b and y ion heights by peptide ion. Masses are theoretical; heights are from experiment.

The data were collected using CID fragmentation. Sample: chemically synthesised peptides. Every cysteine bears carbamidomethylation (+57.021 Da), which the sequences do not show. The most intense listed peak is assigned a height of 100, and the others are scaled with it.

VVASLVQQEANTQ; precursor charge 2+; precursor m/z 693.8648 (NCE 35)
248.12,15.0[y2] 270.18,10.0[b3]
357.21,5.0[b4] 362.17,10.0[y3]
433.20,17.5[y4] 470.30,30.0[b5]
562.25,30.0[y5] 569.37,80.0[b6]
818.36,100.0[y7] 825.48,37.5[b8]
917.43,25.0[y8] 954.53,37.5[b9]
1025.56,32.5[b10] 1030.52,7.5[y9]
1117.55,15.0[y10] 1139.61,30.0[b11]
1240.65,77.5[b12]

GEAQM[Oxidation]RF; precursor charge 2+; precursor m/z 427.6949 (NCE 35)
166.09,12.8[y1] 187.07,33.3[b2]
258.11,12.8[b3] 299.14,9.0[y4(2+)]
322.19,17.9[y2] 334.66,100.0[y5(2+)]
345.16,19.2[b6(2+)] 386.17,16.7[b4]
399.18,19.2[y6(2+)] 469.22,37.2[y3]
533.20,6.4[b5] 597.28,32.1[y4]
668.32,68.0[y5] 689.30,15.4[b6]

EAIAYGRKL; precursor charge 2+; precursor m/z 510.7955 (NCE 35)
201.09,28.0[b2] 314.17,20.0[b3]
318.70,8.0[y5(2+)] 354.21,24.0[y6(2+)]
385.21,8.0[b4] 410.76,68.0[y7(2+)]
445.25,32.0[b8(2+)] 446.27,28.0[y8(2+)]
473.32,60.0[y4] 636.38,76.0[y5]
707.42,100.0[y6] 761.39,4.0[b7]
820.50,16.0[y7] 889.49,8.0[b8]

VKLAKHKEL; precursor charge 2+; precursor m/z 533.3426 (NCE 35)
228.17,17.0[b2] 261.14,1.0[y2]
270.70,2.0[b5(2+)] 339.23,1.0[b6(2+)]
341.25,22.0[b3] 389.24,17.0[y3]
403.27,24.0[b7(2+)] 412.29,9.0[b4]
419.76,13.0[y7(2+)] 467.80,78.0[b8(2+)]
483.81,45.0[y8(2+)] 526.30,27.0[y4]
540.39,10.0[b5] 654.39,14.0[y5]
677.45,8.0[b6] 725.43,42.0[y6]
805.54,24.0[b7] 838.51,100.0[y7]
966.61,1.0[y8]